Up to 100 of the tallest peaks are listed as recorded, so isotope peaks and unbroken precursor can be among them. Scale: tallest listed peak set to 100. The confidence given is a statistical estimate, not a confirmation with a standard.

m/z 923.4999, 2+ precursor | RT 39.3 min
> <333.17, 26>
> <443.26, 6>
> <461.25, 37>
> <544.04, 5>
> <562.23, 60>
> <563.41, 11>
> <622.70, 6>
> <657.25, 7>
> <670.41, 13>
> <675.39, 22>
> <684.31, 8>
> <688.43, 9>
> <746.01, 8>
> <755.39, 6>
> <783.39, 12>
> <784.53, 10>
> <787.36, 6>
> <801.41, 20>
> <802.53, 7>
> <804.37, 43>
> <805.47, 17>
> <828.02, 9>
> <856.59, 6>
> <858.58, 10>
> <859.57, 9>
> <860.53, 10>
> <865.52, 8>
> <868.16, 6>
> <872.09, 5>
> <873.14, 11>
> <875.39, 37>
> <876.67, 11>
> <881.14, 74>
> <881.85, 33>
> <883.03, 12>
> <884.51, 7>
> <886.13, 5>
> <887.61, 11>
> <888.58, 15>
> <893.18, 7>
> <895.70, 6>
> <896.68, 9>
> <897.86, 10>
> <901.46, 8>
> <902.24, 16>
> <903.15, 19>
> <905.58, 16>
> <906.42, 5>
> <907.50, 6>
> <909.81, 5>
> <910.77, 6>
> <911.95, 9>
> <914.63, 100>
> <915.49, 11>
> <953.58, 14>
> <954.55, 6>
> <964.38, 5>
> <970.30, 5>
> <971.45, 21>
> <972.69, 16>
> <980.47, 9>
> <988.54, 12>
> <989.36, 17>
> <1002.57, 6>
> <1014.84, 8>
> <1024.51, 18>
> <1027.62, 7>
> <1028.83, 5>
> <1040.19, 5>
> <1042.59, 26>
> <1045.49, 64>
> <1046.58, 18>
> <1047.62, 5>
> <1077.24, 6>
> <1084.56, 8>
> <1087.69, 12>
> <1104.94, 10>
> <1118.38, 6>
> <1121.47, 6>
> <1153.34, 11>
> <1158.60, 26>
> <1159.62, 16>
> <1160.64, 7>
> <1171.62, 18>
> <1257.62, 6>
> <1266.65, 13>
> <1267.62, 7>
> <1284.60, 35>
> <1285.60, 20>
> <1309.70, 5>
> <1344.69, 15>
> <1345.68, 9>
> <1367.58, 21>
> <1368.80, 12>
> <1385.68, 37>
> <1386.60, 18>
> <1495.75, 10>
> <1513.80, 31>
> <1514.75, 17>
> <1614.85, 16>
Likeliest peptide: DSSLVSVIGLAELTQTGR
Match probability: 99%
Modifications: none; Elemental formula: C78H136N22O29; Theoretical neutral mass: 1844.9844 Da; Bond coverage: 12 of 17; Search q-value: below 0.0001; Measured neutral mass: 1844.985 Da; Order taken from the database: D1-V5, G17-R18
Explained peaks:
mz,ion
914.63,p-H2O++
1045.49,y_10
562.23,y_5
804.37,y_7
461.25,y_4
1385.68,b_14
875.39,y_8
1284.60,b_13
1513.80,b_15
333.17,y_3
1042.59,b_11
1158.60,y_11
675.39,y_6
971.45,b_10
1285.60,b_13 M+1
801.41,b_8
1046.58,y_10 M+1
1386.60,b_14 M+1
1024.51,b_11-H2O
1171.62,b_12
1514.75,b_15 M+1
805.47,y_7 M+1
1614.85,b_16
1159.62,y_11 M+1
1344.69,y_13
953.58,b_10-H2O
1266.65,b_13-H2O
783.39,b_8-H2O
988.54,y_9
563.41,y_5 M+1
1495.75,b_15-H2O
1345.68,y_13 M+1
688.43,b_7
802.53,b_8 M+1
1267.62,b_13-H2O M+1
1027.62,y_10-H2O
657.25,y_6-H2O
1257.62,y_12
787.36,y_7-NH3
443.26,y_4-H2O
954.55,b_10-H2O M+1

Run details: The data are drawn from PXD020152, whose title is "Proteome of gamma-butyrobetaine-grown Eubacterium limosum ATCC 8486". The sample originates from Eubacterium limosum. Experimental condition: strain: ATCC 8486; genome: CP019962.1; material: cells; treatment: gamma-butyrobetaine as growth substrate; dose: 50 mM; medium: defined anaerobic low salt medium. The proteins underwent trypsin digestion. What were the spectra measured on? Orbitrap Fusion. The fragment scans are low resolution (about ±0.5 m/z).